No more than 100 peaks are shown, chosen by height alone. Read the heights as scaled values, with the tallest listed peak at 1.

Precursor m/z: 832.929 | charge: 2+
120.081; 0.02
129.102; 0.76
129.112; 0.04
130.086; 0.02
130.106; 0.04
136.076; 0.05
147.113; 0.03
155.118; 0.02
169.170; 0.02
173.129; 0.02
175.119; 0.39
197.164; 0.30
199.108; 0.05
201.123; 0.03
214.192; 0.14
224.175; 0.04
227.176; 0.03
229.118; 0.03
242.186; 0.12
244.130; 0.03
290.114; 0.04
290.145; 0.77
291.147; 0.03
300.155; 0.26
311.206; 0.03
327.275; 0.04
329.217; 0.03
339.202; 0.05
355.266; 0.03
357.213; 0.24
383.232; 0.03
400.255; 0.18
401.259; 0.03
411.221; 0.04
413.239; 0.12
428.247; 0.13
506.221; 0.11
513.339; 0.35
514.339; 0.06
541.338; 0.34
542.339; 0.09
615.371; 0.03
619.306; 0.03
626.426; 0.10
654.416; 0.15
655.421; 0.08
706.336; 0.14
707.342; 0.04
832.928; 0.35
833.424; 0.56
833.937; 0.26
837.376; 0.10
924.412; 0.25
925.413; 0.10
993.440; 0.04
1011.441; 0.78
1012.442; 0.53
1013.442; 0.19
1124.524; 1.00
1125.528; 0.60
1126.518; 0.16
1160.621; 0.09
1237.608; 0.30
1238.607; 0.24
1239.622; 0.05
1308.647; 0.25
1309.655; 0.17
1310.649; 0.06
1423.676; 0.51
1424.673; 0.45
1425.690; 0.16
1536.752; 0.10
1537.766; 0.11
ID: KIDAILSSMSITDDR (prob. 99%)
Modifications: none; Bond coverage: 13 of 14; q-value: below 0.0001
Annotation:
y10	1124.524
y9	1011.441
y2	290.145
y10 M+1	1125.528
precursor^2 M+1	833.424
y9 M+1	1012.442
y13	1423.676
y13 M+1	1424.673
y1	175.119
precursor^2	832.928
a5	513.339
b5	541.338
y11	1237.608
internal IDA	300.155
y8	924.412
y12	1308.647
y11 M+1	1238.607
b3	357.213
y9 M+2	1013.442
a4	400.255
y12 M+1	1309.655
b6	654.416
y6	706.336
a2	214.192
b4	428.247
b2	242.186
internal IDAI	413.239
y4	506.221
y14 M+1	1537.766
y8 M+1	925.413
y7	837.376
a6	626.426
y14	1536.752
b5 M+1	542.339
b6 M+1	655.421
a5 M+1	514.339
y12 M+2	1310.649
b3-18	339.202
b4-17	411.221
b2-18	224.175
y6 M+1	707.342
y9-18	993.440
a3	329.217
y2 M+1	291.147
y5	619.306
a4 M+1	401.259
internal ID	229.118
internal LS	201.123
internal IL	227.176
internal LS-28	173.129

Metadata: Digested with trypsin. The instrument used was Q Exactive.